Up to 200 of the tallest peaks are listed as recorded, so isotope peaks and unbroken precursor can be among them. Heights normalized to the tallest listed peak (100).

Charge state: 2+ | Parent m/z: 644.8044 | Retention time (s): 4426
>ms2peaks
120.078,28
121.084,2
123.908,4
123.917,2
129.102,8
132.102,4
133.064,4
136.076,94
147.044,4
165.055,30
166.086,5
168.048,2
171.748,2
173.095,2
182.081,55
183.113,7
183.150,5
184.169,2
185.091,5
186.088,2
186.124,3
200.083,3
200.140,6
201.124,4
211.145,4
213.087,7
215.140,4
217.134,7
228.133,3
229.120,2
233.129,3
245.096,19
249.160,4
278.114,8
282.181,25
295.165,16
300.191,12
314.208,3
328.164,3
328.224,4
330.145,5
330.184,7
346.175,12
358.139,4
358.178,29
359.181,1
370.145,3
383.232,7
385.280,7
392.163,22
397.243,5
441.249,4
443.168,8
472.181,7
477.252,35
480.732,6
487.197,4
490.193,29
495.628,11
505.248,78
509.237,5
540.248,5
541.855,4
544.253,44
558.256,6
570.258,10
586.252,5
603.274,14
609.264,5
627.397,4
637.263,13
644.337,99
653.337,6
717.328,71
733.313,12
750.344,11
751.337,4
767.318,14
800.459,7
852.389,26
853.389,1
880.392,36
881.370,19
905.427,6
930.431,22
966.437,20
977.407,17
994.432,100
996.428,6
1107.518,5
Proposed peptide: FPM(ox)IPDYNLY
Posterior probability: 0.98
Modified residues: oxidation on M3
Elemental formula: C62H85N11O17S
Calculated mass: 1287.5846 Da
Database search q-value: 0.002
Source protein: Early growth response protein 3 (EGR3, Q06889)
Position in protein: 188-197
Species: Homo sapiens
Neutral mass: 1287.594 Da
Order not shown by the fragments: F1-M3, P5-D6
Labelled peaks:
- immonium Y, 136.076
- y1, 182.081
- int. IP-CO, 183.150
- int. PD-CO, 185.091
- int. NL-CO, 200.140
- int. IP, 211.145
- int. PD, 213.087
- a2, 217.134
- int. NL, 228.133
- int. PM(ox), 245.096
- int. YN, 278.114
- y2, 295.165
- b3-CH4SO, 328.164
- int. PM(ox)I, 358.178
- int. PM(ox)I M+1, 359.181
- b3, 392.163
- b4-CH4SO, 441.249
- a4, 477.252
- int. PDYN, 490.193
- b4, 505.248
- int. PM(ox)IPD, 570.258
- int. PDYNL, 603.274
- b6, 717.328
- y6-NH3, 767.318
- b7, 880.392
- b8-CH4SO, 930.431
- a8, 966.437
- b8-NH3, 977.407
- b8, 994.432
- b9, 1107.518

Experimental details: The sample was prepared from Homo sapiens. Sample details: strain: C1R.B*35:01; material: B-lymphoblastoid cells; genotype: transfected with HLA-B*35:01; treatment: uninfected; extract: HLA class I peptides immunopurified with W6/32 antibody; fraction: pool 7. The peptides under study were measured in the absence of a protease digestion step. Data acquired on Q Exactive.